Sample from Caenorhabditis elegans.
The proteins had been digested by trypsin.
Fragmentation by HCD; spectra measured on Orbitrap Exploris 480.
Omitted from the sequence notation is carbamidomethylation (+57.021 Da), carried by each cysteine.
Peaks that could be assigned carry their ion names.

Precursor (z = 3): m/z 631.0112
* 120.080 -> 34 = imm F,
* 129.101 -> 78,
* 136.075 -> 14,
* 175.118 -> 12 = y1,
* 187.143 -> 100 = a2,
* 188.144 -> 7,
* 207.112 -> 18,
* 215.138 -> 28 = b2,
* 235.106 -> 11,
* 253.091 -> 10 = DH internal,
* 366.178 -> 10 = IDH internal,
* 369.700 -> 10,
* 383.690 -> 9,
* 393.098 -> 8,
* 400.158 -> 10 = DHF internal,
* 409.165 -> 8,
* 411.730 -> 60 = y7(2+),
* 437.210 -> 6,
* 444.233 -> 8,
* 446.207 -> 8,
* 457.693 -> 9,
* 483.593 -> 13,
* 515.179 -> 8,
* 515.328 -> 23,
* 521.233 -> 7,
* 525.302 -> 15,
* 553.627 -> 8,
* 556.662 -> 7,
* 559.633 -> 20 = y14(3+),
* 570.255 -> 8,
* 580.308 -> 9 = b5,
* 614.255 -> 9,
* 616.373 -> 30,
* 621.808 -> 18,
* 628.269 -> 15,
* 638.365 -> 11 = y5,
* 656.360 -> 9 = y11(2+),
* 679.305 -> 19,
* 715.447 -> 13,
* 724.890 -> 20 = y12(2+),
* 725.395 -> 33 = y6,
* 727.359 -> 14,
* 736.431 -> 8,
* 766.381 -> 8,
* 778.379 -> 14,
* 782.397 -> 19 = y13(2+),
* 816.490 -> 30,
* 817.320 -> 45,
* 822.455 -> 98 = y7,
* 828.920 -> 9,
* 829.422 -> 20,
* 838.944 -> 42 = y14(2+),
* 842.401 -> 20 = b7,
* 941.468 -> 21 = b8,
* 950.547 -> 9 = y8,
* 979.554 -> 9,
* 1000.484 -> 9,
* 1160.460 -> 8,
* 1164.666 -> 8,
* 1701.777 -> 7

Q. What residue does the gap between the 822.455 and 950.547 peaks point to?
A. Here the gap is 128.092, a match for lysine (K) with its residue mass of 128.095.

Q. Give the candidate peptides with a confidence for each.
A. TIIDHFDVKPSINHVR, 99%